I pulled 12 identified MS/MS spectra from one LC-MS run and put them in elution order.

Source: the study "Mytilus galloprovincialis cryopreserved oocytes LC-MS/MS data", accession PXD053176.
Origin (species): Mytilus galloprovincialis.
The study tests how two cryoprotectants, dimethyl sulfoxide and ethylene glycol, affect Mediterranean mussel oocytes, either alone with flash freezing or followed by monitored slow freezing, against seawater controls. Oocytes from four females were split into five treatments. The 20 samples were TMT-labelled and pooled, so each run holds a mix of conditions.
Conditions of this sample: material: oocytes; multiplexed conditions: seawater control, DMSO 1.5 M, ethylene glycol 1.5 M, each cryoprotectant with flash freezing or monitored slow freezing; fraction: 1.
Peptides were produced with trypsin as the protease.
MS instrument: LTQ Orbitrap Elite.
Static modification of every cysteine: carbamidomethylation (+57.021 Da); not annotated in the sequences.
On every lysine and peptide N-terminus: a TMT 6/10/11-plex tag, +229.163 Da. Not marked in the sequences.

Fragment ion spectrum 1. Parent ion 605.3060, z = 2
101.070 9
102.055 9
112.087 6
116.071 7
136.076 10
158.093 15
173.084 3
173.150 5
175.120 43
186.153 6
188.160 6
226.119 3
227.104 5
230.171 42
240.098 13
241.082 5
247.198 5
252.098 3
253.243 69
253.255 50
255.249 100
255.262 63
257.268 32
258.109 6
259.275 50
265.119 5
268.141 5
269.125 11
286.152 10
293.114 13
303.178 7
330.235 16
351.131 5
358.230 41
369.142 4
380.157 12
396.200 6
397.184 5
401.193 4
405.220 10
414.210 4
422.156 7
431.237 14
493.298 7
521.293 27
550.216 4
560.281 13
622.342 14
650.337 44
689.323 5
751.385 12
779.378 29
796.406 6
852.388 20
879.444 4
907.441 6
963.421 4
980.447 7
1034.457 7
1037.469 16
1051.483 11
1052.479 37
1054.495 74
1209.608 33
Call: QYEEQQR
Match probability: 0.99
PTMs: only the fixed ones
Precursor neutral mass: 1208.597 Da
Explained peaks:
- 101.070: imm. Q
- 102.055: imm. E
- 112.087: imm. R-17
- 136.076: imm. Y
- 158.093: y1-17
- 175.120: y1
- 230.171: tag ion
- 286.152: y2-17
- 303.178: y2
- 330.235: a1
- 358.230: b1
- 414.210: y3-17
- 422.156: internal-YEE
- 431.237: y3
- 493.298: a2
- 521.293: b2
- 550.216: internal-YEEQ
- 560.281: y4
- 622.342: a3
- 650.337: b3
- 689.323: y5
- 751.385: a4
- 779.378: b4
- 852.388: y6
- 879.444: a5
- 907.441: b5
- 1209.608: prec

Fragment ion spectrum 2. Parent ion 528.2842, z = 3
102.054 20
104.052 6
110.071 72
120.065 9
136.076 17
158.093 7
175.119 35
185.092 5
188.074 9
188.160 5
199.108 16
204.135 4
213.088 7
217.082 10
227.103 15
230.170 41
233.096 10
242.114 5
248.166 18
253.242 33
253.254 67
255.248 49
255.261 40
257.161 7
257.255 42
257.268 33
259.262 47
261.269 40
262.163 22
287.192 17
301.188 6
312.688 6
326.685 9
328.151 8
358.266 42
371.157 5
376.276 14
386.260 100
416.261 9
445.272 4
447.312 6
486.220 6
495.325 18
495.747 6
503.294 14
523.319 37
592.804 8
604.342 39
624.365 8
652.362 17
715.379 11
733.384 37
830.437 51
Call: GVHETPETSAAVR
Match probability: 0.99
PTMs: only the fixed ones
Precursor neutral mass: 1581.831 Da
Explained peaks:
- 102.054: imm. E
- 110.071: imm. H
- 158.093: y1-17
- 175.119: y1
- 199.108: internal-TP
- 227.103: internal-PE
- 230.170: tag ion
- 257.161: y2-17
- 262.163: b3^2+
- 287.192: b1
- 326.685: b4^2+
- 328.151: internal-ETP
- 358.266: a2
- 386.260: b2
- 416.261: y4
- 486.220: internal-PETSA
- 495.325: a3
- 503.294: y5
- 523.319: b3
- 604.342: y6
- 624.365: a4
- 652.362: b4
- 715.379: y7-18
- 733.384: y7
- 830.437: y8

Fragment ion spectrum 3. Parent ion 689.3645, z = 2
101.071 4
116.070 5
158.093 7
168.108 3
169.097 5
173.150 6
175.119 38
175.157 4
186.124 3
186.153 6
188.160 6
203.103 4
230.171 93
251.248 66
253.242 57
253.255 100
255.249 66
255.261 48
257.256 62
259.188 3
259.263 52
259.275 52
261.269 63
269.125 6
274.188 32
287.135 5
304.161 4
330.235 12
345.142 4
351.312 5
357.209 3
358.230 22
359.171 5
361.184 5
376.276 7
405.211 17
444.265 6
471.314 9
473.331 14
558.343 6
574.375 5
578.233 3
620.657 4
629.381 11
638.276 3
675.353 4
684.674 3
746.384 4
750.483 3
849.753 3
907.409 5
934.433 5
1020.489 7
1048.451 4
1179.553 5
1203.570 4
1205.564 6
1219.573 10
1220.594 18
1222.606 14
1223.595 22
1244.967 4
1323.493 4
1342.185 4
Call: QISATQDTER
Match probability: 0.90
PTMs: only the fixed ones
Precursor neutral mass: 1376.714 Da
Explained peaks:
- 101.071: imm. Q
- 158.093: y1-17
- 175.119: y1
- 230.171: tag ion
- 287.135: y2-17
- 304.161: y2
- 330.235: a1
- 358.230: b1
- 405.211: y3
- 471.314: b2
- 558.343: b3
- 629.381: b4
- 907.409: y8
- 1020.489: y9

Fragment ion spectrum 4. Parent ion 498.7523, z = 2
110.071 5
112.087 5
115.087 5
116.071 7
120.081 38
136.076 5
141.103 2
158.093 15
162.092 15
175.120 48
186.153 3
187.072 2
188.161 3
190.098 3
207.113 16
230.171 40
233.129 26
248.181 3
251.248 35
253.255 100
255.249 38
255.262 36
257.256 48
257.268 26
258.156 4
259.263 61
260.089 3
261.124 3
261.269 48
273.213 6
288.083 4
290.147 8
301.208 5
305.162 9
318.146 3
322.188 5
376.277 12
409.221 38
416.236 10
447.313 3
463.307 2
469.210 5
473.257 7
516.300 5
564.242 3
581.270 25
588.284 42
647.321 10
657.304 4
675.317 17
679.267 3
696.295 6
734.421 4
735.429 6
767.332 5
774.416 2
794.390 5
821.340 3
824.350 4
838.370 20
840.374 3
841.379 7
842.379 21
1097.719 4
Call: ADGDSFR
Match probability: 0.98
PTMs: only the fixed ones
Precursor neutral mass: 995.490 Da
Explained peaks:
- 112.087: imm. R-17
- 120.081: imm. F
- 158.093: y1-17
- 175.120: y1
- 230.171: tag ion
- 260.089: internal-GDS
- 273.213: a1
- 288.083: internal-DGD
- 301.208: b1
- 305.162: y2-17
- 322.188: y2
- 409.221: y3
- 416.236: b2
- 473.257: b3
- 564.242: y5-17
- 581.270: y5
- 588.284: b4
- 647.321: a5
- 657.304: b5-18
- 675.317: b5
- 679.267: y6-17
- 696.295: y6

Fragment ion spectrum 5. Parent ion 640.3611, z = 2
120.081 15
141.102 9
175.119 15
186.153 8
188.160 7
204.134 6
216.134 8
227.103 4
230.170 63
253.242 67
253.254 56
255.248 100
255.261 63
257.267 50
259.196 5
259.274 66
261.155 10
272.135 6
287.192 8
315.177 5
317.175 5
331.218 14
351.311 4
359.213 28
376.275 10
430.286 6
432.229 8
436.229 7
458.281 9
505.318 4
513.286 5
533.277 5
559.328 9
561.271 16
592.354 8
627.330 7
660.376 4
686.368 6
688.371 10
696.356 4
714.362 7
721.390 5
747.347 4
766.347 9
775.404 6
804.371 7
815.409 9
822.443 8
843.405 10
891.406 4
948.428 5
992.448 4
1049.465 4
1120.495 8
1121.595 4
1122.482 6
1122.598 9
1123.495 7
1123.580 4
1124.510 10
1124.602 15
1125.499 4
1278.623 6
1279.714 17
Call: EVTESEK
Match probability: 0.90
PTMs: only the fixed ones
Precursor neutral mass: 1278.708 Da
Explained peaks:
- 230.170: tag ion
- 331.218: a1
- 359.213: b1
- 376.275: y1
- 430.286: a2
- 458.281: b2
- 505.318: y2
- 559.328: b3
- 592.354: y3
- 660.376: a4
- 688.371: b4
- 721.390: y4
- 775.404: b5
- 822.443: y5
- 1279.714: prec
Another precursor seems to contribute: GPEGGSEFNR (2+), giving y1 175.119, y3 436.229, b3 513.286, b5 627.330, b6 714.362, y7 766.347, b7 843.405, y9 992.448

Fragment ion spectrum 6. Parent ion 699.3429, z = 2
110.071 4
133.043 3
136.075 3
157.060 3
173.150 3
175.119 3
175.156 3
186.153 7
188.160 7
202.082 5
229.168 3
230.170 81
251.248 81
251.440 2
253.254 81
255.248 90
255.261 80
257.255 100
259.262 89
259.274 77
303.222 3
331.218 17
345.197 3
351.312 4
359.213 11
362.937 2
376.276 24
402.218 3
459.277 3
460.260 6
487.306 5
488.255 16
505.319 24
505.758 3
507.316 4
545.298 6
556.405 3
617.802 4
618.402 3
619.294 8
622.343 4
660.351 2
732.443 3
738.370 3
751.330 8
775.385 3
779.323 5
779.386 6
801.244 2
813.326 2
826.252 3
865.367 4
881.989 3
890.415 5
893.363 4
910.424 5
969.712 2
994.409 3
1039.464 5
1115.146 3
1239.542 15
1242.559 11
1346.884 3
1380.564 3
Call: EEMCNEK
Match probability: 0.90
PTMs: only the fixed ones
Precursor neutral mass: 1396.671 Da
Explained peaks:
- 133.043: imm. C(cam)
- 230.170: tag ion
- 331.218: a1
- 359.213: b1
- 376.276: y1
- 460.260: a2
- 487.306: y2-18
- 488.255: b2
- 505.319: y2
- 619.294: b3
- 751.330: a4
- 779.323: b4
- 779.386: y4
- 865.367: a5
- 893.363: b5
- 910.424: y5
- 1039.464: y6

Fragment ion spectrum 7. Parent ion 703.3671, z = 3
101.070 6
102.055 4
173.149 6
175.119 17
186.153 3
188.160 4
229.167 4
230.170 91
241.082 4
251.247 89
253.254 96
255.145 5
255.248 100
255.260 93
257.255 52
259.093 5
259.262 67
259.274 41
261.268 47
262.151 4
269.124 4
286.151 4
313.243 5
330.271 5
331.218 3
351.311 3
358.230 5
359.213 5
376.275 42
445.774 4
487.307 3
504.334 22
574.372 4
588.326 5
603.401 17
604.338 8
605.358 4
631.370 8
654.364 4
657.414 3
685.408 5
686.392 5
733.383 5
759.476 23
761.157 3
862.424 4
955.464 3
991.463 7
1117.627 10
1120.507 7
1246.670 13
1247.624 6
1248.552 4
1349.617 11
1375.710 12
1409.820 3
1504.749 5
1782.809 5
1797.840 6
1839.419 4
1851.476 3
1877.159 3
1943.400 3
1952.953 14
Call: KGDTQEEEESTLQR
Match probability: 0.90
PTMs: only the fixed ones
Precursor neutral mass: 2107.079 Da
Explained peaks:
- 101.070: imm. Q
- 102.055: imm. E
- 175.119: y1
- 230.170: tag ion
- 286.151: y2-17
- 604.338: y5
- 733.383: y6
- 759.476: b3
- 862.424: y7
- 991.463: y8
- 1117.627: b6
- 1120.507: y9
- 1246.670: b7
- 1349.617: y11
- 1375.710: b8
- 1504.749: b9

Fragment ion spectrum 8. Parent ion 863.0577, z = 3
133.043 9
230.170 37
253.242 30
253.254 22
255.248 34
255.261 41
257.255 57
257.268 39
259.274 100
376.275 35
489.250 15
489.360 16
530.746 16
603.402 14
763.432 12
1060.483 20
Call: GSDRDGGADGMSAECECNIK
Match probability: 0.90
PTMs: only the fixed ones
Precursor neutral mass: 2586.151 Da
Explained peaks:
- 133.043: imm. C(cam)
- 230.170: tag ion
- 376.275: y1
- 489.250: b3
- 489.360: y2
- 530.746: b9^2+
- 603.402: y3
- 763.432: y4
- 1060.483: b9

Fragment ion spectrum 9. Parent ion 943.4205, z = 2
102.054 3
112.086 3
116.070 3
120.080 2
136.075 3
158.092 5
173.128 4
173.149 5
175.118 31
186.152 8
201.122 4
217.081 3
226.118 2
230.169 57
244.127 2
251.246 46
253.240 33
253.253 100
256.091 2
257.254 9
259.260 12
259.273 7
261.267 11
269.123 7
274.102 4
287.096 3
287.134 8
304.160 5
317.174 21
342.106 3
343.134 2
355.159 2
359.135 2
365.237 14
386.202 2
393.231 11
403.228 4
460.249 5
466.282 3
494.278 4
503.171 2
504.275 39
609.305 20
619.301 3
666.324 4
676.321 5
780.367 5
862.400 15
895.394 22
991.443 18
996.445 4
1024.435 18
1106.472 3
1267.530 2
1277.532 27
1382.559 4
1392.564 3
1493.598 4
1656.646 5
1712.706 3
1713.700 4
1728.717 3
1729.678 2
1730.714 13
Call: YTDGNDEWGDTVER
Match probability: 0.99
PTMs: only the fixed ones
Precursor neutral mass: 1884.826 Da
Explained peaks:
- 102.054: imm. E
- 112.086: imm. R-17
- 136.075: imm. Y
- 158.092: y1-17
- 173.128: internal-TV-28
- 175.118: y1
- 201.122: internal-TV
- 217.081: internal-TD
- 230.169: tag ion
- 256.091: internal-TDG-18
- 274.102: internal-TDG
- 287.096: internal-DGN
- 287.134: y2-17
- 304.160: y2
- 359.135: internal-WGD
- 365.237: a1
- 386.202: y3-17
- 393.231: b1
- 403.228: y3
- 466.282: a2
- 494.278: b2
- 504.275: y4
- 609.305: b3
- 619.301: y5
- 666.324: b4
- 676.321: y6
- 780.367: b5
- 862.400: y7
- 895.394: b6
- 991.443: y8
- 996.445: a7
- 1024.435: b7
- 1106.472: y9
- 1267.530: b9
- 1277.532: y11
- 1382.559: b10
- 1392.564: y12
- 1493.598: y13

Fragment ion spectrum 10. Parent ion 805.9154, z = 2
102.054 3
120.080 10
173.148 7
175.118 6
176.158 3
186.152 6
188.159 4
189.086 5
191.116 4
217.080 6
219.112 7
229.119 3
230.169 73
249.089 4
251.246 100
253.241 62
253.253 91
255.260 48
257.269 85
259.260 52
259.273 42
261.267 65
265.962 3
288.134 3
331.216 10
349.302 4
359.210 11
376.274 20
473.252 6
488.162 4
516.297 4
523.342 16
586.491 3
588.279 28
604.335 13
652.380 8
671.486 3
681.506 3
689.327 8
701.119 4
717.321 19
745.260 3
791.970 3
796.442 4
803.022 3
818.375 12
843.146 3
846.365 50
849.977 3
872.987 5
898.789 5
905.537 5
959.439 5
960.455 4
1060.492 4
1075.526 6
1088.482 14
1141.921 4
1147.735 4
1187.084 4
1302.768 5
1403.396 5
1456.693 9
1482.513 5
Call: ENDEEIEFK
Match probability: 0.99
PTMs: only the fixed ones
Precursor neutral mass: 1609.816 Da
Explained peaks:
- 102.054: imm. E
- 120.080: imm. F
- 230.169: tag ion
- 331.216: a1
- 359.210: b1
- 376.274: y1
- 473.252: b2
- 523.342: y2
- 588.279: b3
- 652.380: y3
- 689.327: a4
- 717.321: b4
- 846.365: b5
- 959.439: b6
- 1060.492: a7
- 1088.482: b7

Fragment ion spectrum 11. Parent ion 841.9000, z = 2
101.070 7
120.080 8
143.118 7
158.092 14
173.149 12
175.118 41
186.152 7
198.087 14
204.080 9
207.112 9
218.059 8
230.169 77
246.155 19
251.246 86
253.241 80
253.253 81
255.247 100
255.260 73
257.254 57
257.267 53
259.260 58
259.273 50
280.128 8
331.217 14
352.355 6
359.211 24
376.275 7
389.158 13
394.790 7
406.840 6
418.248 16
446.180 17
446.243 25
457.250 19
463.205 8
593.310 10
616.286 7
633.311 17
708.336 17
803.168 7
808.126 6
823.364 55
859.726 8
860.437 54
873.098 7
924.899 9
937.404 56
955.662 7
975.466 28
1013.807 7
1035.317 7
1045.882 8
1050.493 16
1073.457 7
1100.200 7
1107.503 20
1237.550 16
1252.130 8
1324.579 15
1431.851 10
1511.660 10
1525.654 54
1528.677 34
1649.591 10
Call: ESFDDNIGIGCAR
Match probability: 0.99
PTMs: only the fixed ones
Precursor neutral mass: 1681.785 Da
Explained peaks:
- 120.080: imm. F
- 158.092: y1-17
- 175.118: y1
- 230.169: tag ion
- 246.155: y2
- 331.217: a1
- 359.211: b1
- 389.158: y3-17
- 418.248: a2
- 446.180: y4-17
- 446.243: b2
- 463.205: y4
- 593.310: b3
- 616.286: y6-17
- 633.311: y6
- 708.336: b4
- 823.364: b5
- 860.437: y8
- 937.404: b6
- 975.466: y9
- 1050.493: b7
- 1073.457: y10-17
- 1107.503: b8
- 1237.550: y11
- 1324.579: y12

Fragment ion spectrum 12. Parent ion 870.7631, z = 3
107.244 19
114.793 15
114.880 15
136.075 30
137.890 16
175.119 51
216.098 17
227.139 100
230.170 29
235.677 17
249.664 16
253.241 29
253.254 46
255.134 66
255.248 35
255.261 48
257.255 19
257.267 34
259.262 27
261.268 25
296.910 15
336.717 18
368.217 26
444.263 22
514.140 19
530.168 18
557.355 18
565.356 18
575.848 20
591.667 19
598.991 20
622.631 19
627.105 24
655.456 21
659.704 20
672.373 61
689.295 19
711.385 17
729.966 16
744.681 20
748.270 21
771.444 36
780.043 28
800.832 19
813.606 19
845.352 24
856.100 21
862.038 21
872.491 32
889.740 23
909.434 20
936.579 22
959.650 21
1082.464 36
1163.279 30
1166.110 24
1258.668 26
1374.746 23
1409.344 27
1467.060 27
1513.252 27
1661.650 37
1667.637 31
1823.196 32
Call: DVIDVTNESNLVEQTEYQER
Match probability: 0.90
PTMs: only the fixed ones
Precursor neutral mass: 2609.267 Da
Explained peaks:
- 136.075: imm. Y
- 175.119: y1
- 230.170: tag ion
- 444.263: b2
- 557.355: b3
- 672.373: b4
- 771.444: b5
- 872.491: b6
- 1082.464: y8